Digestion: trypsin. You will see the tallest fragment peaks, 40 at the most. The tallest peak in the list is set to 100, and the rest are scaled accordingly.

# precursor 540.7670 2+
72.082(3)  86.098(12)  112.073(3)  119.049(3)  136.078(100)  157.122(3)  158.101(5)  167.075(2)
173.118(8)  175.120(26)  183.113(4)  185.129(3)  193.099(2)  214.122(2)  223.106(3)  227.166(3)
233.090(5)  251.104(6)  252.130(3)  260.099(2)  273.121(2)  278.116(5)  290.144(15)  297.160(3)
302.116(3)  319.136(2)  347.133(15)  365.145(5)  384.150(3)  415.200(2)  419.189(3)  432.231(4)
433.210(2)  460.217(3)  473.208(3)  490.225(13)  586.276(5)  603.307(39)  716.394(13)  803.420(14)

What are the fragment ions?
175.120 -> y1, 290.144 -> y2, 419.189 -> y3, 490.225 -> y4, 603.307 -> y5, 716.394 -> y6, 803.420 -> y7, 278.116 -> b3, 365.145 -> b4, 273.121 -> y2-NH3, 473.208 -> y4-NH3, 586.276 -> y5-NH3, 260.099 -> b3-H2O, 347.133 -> b4-H2O, 460.217 -> b5-H2O, 185.129 -> internal-IA, 223.106 -> internal-YS-CO, 233.090 -> internal-YS-H2O, 251.104 -> internal-YS, 86.098 -> L/I immonium, 136.078 -> Y immonium

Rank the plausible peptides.
GGYSIIAEDR
Probability correct: 0.99

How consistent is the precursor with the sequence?
Theory gives m/z 540.7696; the error is then -4.9 ppm.